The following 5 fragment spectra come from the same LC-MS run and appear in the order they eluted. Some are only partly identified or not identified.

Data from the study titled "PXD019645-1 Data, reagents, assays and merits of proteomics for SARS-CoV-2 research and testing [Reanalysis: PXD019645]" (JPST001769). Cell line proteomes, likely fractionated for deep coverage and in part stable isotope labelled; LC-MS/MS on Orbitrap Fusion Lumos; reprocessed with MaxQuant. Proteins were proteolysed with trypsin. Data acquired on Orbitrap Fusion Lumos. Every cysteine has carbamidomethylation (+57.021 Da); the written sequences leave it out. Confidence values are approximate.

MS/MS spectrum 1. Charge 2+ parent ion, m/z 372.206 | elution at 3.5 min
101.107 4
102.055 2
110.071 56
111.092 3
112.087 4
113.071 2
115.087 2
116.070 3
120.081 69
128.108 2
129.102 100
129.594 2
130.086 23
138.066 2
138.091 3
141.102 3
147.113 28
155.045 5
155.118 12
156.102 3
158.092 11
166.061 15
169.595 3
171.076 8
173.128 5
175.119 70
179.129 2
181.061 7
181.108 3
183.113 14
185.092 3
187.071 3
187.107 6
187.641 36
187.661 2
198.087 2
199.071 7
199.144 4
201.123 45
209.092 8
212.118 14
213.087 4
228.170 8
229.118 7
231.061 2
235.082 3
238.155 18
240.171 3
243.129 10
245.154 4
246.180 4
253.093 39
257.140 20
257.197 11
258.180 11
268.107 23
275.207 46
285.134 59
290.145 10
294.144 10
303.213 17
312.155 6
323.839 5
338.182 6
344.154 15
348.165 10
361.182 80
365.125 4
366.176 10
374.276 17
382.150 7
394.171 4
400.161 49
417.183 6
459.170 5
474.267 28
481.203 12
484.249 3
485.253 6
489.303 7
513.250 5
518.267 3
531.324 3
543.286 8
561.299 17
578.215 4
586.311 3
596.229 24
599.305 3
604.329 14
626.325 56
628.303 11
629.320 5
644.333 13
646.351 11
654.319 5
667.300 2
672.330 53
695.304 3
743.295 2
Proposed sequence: no reliable match
Some peaks fit a peptide that may have been co-isolated: FHDIDDVKK (3+, m/z 372.86): y_1 147.11, y_2 275.21, b_2 285.13, y_3 374.28, b_3 400.16, y_4 489.30, b_4 513.25, y_5 604.33, b_6 743.30

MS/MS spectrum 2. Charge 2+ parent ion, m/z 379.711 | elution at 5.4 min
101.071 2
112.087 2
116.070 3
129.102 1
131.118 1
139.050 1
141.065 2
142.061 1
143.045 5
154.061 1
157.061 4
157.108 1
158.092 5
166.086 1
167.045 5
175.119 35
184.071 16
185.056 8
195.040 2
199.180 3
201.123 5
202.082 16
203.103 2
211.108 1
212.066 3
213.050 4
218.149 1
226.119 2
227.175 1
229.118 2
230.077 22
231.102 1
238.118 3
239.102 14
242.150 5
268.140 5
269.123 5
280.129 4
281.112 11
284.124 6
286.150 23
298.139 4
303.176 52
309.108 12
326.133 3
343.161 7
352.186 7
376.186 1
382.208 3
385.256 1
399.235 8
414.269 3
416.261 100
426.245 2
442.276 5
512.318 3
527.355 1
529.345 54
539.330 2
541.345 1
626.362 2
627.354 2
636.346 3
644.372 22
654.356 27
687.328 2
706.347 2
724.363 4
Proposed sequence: none found

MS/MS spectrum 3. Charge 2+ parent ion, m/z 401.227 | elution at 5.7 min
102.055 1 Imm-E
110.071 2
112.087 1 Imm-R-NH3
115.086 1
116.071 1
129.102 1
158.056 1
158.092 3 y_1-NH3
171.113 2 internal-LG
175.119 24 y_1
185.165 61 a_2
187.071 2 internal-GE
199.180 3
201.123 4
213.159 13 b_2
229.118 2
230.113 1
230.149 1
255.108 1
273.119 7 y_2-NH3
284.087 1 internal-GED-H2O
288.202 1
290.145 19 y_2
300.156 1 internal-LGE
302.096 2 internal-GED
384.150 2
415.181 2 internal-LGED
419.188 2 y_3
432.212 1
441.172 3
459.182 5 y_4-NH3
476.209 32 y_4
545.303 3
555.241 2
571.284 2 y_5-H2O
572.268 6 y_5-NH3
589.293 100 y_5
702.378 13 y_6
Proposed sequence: VILGEDR
Match confidence: 90%
Not ruled out: VLIADDR 5%
Calculated monoisotopic mass: 800.4392 Da
Cleavages seen: 6 of 6

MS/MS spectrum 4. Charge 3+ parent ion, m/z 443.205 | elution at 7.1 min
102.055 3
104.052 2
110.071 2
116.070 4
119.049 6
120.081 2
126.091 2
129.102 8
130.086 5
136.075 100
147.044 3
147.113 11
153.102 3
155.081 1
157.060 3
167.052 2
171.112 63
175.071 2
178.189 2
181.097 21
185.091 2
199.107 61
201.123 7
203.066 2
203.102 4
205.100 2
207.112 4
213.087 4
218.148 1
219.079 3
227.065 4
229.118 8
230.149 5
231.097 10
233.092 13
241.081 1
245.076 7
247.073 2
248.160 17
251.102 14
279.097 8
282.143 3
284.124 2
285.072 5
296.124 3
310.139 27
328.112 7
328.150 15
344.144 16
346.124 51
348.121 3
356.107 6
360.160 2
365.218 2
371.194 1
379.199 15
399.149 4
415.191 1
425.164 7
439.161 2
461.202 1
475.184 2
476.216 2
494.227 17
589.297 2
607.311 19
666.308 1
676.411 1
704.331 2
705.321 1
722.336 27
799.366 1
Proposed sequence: no reliable match

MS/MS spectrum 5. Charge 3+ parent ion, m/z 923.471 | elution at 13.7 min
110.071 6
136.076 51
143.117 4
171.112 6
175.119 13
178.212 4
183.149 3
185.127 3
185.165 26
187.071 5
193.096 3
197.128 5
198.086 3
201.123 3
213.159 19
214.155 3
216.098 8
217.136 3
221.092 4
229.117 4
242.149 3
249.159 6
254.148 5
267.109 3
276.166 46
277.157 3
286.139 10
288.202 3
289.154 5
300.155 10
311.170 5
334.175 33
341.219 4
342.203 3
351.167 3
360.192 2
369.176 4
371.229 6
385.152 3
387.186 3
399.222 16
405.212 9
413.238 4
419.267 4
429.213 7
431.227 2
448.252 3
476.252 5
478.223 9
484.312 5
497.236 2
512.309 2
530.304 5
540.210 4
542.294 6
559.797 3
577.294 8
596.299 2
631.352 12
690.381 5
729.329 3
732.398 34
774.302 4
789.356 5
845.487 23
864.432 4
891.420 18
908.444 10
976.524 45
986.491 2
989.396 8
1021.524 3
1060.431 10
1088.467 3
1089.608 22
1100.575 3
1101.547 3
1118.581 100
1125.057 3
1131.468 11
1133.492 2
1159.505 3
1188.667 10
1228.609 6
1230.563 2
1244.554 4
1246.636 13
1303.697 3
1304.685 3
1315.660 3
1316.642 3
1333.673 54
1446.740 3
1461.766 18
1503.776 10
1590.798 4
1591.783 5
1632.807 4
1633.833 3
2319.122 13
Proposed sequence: unidentified